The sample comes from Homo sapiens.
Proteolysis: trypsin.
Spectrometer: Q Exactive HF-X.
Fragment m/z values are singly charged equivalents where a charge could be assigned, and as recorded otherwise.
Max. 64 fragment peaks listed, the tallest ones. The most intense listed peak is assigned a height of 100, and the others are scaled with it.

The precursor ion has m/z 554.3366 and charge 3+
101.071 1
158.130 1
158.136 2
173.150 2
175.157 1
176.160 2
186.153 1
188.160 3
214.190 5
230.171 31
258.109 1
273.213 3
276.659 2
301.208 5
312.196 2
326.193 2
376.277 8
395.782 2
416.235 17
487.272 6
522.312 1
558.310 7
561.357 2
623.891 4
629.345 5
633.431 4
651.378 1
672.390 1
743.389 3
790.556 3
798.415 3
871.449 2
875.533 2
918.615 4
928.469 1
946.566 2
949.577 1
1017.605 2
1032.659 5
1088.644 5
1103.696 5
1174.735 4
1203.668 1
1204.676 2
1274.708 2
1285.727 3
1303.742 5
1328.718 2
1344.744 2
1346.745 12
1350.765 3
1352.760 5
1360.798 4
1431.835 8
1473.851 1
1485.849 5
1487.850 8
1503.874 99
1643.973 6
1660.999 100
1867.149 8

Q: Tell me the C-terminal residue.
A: K = lysine.

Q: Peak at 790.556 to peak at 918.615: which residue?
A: It works out to 128.059, which fits glutamine (Q) (residue mass 128.059).

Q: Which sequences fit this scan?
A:
1. (tmt)-ADAAANQGK(tmt)K(tmt)	0.99

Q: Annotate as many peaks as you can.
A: 1660.999 -> p | 230.171 -> cleaved tag | 416.235 -> b2 | 376.277 -> y1 | 558.310 -> b4 | 487.272 -> b3 | 629.345 -> b5 | 1032.659 -> y5 | 1103.696 -> y6 | 301.208 -> b1 | 918.615 -> y4 | 1360.798 -> y9 | 1174.735 -> y7 | 790.556 -> y3 | 273.213 -> a1 | 1285.727 -> b9 | 743.389 -> b6 | 395.782 -> y3++ | 871.449 -> b7 | 672.390 -> y9-NH3++ | 258.109 -> int(DAA) | 928.469 -> b8 | 101.071 -> Imm-Q

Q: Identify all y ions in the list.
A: y1, y3, y4, y5, y6, y7 and y9.